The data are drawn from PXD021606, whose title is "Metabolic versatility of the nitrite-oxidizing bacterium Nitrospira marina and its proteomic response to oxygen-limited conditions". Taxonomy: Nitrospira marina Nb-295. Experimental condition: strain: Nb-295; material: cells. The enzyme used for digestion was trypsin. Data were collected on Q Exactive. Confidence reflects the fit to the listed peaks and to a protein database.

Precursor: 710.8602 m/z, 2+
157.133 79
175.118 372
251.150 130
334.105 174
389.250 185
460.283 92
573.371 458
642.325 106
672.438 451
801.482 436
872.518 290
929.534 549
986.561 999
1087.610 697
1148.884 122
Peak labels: 175.118 (y1+ +R), 389.250 (y3+ +TI), 460.283 (y4+ +A), 573.371 (y5+ +L), 672.438 (y6+ +V), 801.482 (y7+ +E), 872.518 (y8+ +A), 929.534 (y9+ +G), 986.561 (y10+ +G), 1087.610 (y11+ +T), 334.105 (b3+ +ADM[Oxidation])
Candidate: ADM[Oxidation]TGGAEVLATIR, probability 99%
Modifications: oxidation on M3
Error: +2.2 ppm
Share of listed intensity explained: 92%
Bonds covered: 10 of 13
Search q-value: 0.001
Protein match: Probable cytosol aminopeptidase (pepA, A0A0K2G6Y2)
Position in protein: 292-305
Order not fixed by the main ion series: A1-M3, T12-I13